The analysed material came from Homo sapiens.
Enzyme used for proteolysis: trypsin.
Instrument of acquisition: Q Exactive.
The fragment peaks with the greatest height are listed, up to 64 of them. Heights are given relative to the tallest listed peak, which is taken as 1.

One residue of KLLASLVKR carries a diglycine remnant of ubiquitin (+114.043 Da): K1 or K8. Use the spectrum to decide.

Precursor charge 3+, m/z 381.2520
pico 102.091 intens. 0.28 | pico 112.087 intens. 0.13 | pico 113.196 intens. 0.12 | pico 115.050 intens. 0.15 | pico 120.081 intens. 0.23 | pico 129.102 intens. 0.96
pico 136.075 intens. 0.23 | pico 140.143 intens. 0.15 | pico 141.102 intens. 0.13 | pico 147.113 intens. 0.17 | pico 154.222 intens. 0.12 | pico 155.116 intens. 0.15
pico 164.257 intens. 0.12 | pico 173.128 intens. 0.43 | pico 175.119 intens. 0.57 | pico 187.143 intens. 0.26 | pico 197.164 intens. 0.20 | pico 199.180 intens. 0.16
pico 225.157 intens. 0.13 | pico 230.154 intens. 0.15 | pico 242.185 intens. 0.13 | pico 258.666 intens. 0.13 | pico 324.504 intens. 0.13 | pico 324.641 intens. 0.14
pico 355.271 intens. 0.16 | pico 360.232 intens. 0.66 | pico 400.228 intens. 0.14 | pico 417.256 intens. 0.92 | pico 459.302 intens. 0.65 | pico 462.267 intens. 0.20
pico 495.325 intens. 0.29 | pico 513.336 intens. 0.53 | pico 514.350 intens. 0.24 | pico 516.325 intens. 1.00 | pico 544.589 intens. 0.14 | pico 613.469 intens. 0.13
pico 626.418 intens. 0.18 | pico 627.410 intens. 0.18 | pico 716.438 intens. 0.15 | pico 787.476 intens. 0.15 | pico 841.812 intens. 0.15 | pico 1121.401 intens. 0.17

So it is K8: KLLASLVK[GG]R. K8 accounts for y2 at 417.256, b5 at 513.336 and y3 at 516.325, which K1 cannot do.

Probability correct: 0.99
Annotation:
mz,ion
112.087,immonium R-NH3
175.119,y1
225.157,b2-NH3
242.185,b2
258.666,y3^2+
355.271,b3
400.228,y2-NH3
417.256,y2
495.325,b5-H2O
513.336,b5
516.325,y3
626.418,b6
716.438,y5
787.476,y6